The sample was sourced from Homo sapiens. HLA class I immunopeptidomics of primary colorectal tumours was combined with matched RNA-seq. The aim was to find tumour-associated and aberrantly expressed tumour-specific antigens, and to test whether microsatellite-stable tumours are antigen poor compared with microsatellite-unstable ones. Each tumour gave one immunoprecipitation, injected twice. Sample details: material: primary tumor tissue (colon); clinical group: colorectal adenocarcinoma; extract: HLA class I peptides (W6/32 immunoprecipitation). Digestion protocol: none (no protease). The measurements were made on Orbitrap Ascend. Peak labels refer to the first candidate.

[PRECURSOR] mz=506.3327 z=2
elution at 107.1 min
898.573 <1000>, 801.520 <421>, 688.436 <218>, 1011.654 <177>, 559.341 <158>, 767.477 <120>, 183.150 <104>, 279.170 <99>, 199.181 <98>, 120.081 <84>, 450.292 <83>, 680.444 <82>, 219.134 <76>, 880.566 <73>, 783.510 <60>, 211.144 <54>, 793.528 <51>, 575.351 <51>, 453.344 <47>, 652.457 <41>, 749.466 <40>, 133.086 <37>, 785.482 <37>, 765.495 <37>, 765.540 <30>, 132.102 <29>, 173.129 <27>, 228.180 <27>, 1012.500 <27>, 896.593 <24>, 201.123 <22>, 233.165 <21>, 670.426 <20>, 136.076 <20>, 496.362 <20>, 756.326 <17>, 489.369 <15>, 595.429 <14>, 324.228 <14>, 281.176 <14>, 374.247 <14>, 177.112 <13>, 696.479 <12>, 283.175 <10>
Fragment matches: 132.102 = y(1) | 219.134 = y(2) | 575.351 = y(5) | 688.436 = y(6) | 801.520 = y(7) | 898.573 = y(8) | 211.144 = b(2) | 324.228 = b(3) | 680.444 = b(6) | 793.528 = b(7) | 880.566 = b(8) | 201.123 = y(2)-H2O | 670.426 = y(6)-H2O | 783.510 = y(7)-H2O | 183.150 = a(2) | 765.540 = a(7) | 1011.654 = precursor
Leading candidate: LPLLRSLSL
Estimated confidence: 98%
Theoretical neutral mass: 1010.6488 Da
Cleavages seen: 7 of 8
Source protein: Leucine-rich repeat-containing protein 26 (LRRC26, Q2I0M4)